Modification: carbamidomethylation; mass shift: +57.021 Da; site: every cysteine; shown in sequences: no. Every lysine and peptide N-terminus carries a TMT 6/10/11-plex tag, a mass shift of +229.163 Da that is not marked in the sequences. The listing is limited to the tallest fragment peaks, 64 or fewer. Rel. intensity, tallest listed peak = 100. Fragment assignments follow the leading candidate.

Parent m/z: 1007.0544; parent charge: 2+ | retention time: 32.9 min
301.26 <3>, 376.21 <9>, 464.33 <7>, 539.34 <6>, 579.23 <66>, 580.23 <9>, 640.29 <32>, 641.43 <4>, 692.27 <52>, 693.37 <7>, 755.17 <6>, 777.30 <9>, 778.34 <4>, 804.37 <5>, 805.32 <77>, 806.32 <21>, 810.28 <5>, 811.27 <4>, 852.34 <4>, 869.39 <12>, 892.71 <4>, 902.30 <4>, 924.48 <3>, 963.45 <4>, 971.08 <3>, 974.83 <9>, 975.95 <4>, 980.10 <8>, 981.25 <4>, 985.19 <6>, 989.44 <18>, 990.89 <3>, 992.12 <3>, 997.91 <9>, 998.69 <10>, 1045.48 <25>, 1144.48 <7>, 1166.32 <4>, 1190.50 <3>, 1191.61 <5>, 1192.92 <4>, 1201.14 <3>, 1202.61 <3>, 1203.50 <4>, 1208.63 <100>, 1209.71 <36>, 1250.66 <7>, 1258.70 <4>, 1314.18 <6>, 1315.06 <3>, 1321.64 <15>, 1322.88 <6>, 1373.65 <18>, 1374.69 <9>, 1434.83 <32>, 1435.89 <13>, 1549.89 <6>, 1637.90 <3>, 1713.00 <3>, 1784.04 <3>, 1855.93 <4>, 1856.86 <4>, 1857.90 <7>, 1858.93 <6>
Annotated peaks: {"301.26": "b1", "376.21": "y1", "464.33": "b2", "539.34": "y2", "579.23": "b3", "580.23": "b3 M+1", "640.29": "y3", "641.43": "y3 M+1", "692.27": "b4", "693.37": "b4 M+1", "777.30": "a5", "805.32": "b5", "806.32": "b5 M+1", "852.34": "y5-NH3", "869.39": "y5", "997.91": "prec-H2O++", "1144.48": "b8", "1190.50": "y8-H2O", "1191.61": "y8-NH3", "1208.63": "y8", "1209.71": "y8 M+1", "1258.70": "b9", "1321.64": "y9", "1373.65": "b10", "1374.69": "b10 M+1", "1434.83": "y10", "1435.89": "y10 M+1", "1549.89": "y11", "1637.90": "b12"}
Best candidate: AYDLLPIENDTYK (prob. 99%)
Molecular formula: C87[13C]8H147N17[15N]2O28
Theoretical neutral mass: 2012.0872 Da
Intensity explained: 74%
Bonds covered: 10 of 12
Observed mass: 2012.094 Da

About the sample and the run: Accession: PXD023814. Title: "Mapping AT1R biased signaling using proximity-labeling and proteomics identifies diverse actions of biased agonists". Taxonomy: Homo sapiens. Conditions of this sample: material: cells (streptavidin-enriched proximity-labeled proteins); genotype: doxycycline-inducible AT1R-APEX overexpression; extract: biotin-streptavidin enrichment; method: TMT multiplexed labeling, Orbitrap. Proteins were subjected to digestion with trypsin. Fragmented using CID. Low-resolution MS/MS; allow 0.5 m/z on fragment masses.